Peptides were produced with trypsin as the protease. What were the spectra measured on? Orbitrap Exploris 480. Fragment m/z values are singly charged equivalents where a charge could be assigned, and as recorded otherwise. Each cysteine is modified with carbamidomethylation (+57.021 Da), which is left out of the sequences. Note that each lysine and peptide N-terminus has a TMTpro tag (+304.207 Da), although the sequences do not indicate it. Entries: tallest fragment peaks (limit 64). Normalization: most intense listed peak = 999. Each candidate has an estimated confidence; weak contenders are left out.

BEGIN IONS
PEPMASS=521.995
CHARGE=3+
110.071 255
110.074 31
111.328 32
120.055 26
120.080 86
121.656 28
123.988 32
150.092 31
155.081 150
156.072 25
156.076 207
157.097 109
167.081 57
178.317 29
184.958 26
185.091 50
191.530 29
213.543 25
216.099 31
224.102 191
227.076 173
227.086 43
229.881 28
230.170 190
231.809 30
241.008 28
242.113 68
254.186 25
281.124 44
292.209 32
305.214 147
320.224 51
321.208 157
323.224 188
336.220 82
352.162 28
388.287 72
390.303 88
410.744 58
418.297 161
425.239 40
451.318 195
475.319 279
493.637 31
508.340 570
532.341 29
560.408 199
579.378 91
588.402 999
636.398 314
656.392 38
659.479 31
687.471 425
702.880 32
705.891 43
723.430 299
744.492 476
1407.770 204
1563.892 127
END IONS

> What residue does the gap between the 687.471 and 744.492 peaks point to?
That is a gap of 57.021, so it matches glycine (G) (residue mass 57.021).

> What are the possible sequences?
1. IGLVGPSGAGK	99%

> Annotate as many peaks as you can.
b3	588.402
y2	508.340
b5	744.492
b4	687.471
y4	636.398
y5	723.430
b2	475.319
a3	560.408
y1	451.318
GPS-H2O internal	224.102
b1	418.297
GP internal	155.081
cleaved tag	305.214
VG internal	157.097
y3	579.378
a1	390.303
GPS internal	242.113
y6++	410.744
PS-H2O internal	167.081
PS internal	185.091
a4	659.479
SGA internal	216.099

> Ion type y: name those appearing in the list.
y1, y2, y3, y4, y5 and y6.

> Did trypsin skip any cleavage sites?
The peptide contains none.

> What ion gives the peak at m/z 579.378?
m/z 579.378 is y3: the last 3 residues (AGK), charge 1+.

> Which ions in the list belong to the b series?
b1, b2, b3, b4 and b5.